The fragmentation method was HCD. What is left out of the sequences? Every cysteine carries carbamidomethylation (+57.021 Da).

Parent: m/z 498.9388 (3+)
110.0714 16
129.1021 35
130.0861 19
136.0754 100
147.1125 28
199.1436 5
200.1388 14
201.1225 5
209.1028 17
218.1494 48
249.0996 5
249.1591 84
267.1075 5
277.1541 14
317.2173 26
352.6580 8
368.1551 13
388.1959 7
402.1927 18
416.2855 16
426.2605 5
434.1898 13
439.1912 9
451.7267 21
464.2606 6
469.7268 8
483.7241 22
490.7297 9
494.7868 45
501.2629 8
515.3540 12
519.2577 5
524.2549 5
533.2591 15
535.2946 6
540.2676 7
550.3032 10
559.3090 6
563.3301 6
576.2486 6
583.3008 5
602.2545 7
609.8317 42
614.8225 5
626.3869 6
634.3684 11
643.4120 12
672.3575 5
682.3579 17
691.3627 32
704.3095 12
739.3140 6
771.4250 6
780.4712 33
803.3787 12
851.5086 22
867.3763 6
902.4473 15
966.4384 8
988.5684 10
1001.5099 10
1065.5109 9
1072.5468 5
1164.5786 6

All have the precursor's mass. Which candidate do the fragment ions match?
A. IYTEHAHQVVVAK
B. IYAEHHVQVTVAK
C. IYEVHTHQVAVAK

Candidate A: IYTEHAHQVVVAK.

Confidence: 0.99
Peak identities:
- imm(Y), 136.0754
- a2, 249.1591
- y2, 218.1494
- y9++, 494.7868
- y11++, 609.8317
- y1-H2O, 129.1021
- y7, 780.4712
- y12++, 691.3627
- y1, 147.1125
- y3, 317.2173
- y8, 851.5086
- y1-NH3, 130.0861
- internal HA, 209.1028
- y12-H2O++, 682.3579
- imm(H), 110.0714
- y4, 416.2855
- y2-H2O, 200.1388
- b2, 277.1541
- internal TEH, 368.1551
- y6, 643.4120
- y5, 515.3540
- y10-H2O++, 550.3032
- y9, 988.5684
- internal TEHA, 439.1912
- b8++, 490.7297
- b9++, 540.2676
- y10++, 559.3090
- internal HQVV, 464.2606
- y6-NH3, 626.3869
- internal EH, 267.1075
- internal EH-H2O, 249.0996
- y2-NH3, 201.1225
- y8++, 426.2605
- internal VV, 199.1436